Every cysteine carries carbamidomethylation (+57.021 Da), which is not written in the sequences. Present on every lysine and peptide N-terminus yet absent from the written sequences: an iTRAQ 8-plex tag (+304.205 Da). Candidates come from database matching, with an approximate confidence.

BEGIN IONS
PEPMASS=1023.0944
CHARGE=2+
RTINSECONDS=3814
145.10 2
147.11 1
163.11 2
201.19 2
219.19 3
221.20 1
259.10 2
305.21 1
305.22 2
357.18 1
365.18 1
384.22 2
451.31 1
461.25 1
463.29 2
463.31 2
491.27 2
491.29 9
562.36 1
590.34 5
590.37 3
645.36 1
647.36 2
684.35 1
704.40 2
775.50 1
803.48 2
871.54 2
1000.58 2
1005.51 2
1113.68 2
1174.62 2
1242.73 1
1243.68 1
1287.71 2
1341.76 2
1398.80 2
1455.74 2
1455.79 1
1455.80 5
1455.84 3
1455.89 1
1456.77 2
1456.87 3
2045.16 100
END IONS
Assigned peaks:
y5 461.25
b1 491.29
a2 562.36
y7 645.36
b4 704.40
b5 803.48
y9 871.54
y10 1000.58
y11 1113.68
b8 1174.62
y12 1242.73
b9 1287.71
y13 1341.76
y14 1398.80
y15 1455.80
prec 2045.16
Matches:
#1 WVGGVELELIAIATGGR, probability 99%
Mods: only the fixed ones; Bonds covered: 11 of 16; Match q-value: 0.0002

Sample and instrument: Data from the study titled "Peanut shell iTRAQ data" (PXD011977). organism=Arachis hypogaea. Experimental condition: run type: fraction series; material: shell; extract: high-pH reversed-phase peptide fraction; itraq channels: mixed treatment conditions. The protein sample was treated with trypsin for digestion. Which instrument? TripleTOF 5600.